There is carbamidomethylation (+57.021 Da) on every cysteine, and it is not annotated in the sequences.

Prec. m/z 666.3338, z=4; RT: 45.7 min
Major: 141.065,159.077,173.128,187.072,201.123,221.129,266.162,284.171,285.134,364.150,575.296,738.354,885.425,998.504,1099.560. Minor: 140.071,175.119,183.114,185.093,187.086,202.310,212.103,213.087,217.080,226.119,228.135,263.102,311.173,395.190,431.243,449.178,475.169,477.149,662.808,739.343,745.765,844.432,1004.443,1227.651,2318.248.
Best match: GEVQTVTFDTEEVKTLFYGSFHK
Estimated probability: 0.90
Other contenders: none close
Modifications: none
Chemical formula: C122H180N28O39
Calculated monoisotopic mass: 2661.2962 Da
Precursor mass error: +3.7 ppm
Matched intensity: 72%
Bonds covered: 9 of 22
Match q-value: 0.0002
Protein: Collagen alpha-1(XII) chain (COL12A1, Q99715)
Protein's organism: Homo sapiens
Annotation:
m/z 159.077: a2
m/z 173.128: internal TV-28
m/z 183.114: internal TV-18
m/z 187.072: b2
m/z 201.123: internal TV
m/z 217.080: internal DT
m/z 228.135: internal VQ
m/z 263.102: internal FD
m/z 266.162: y2-18
m/z 284.171: y2
m/z 285.134: internal FH
m/z 364.150: internal TFD
m/z 431.243: y3
m/z 475.169: internal DTEE
m/z 575.296: y5
m/z 738.354: y6
m/z 844.432: b8-18
m/z 885.425: y7
m/z 998.504: y8
m/z 1099.560: y9
m/z 1227.651: y10

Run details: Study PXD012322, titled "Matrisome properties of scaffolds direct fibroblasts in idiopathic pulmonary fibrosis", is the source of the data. The sample under study is from Homo sapiens. The study compares decellularized lung scaffolds from healthy donors and idiopathic pulmonary fibrosis (IPF) patients for biomechanics and matrisome composition. Healthy primary lung fibroblasts were repopulated onto both scaffold types in heavy SILAC medium and followed for up to 9 days, so newly made (heavy) proteins could be told apart from preexisting scaffold (light) proteins. Conditions of this sample: clinical group: healthy. The enzyme used for digestion was trypsin. Instrument used: Q Exactive. Fragmentation used: HCD.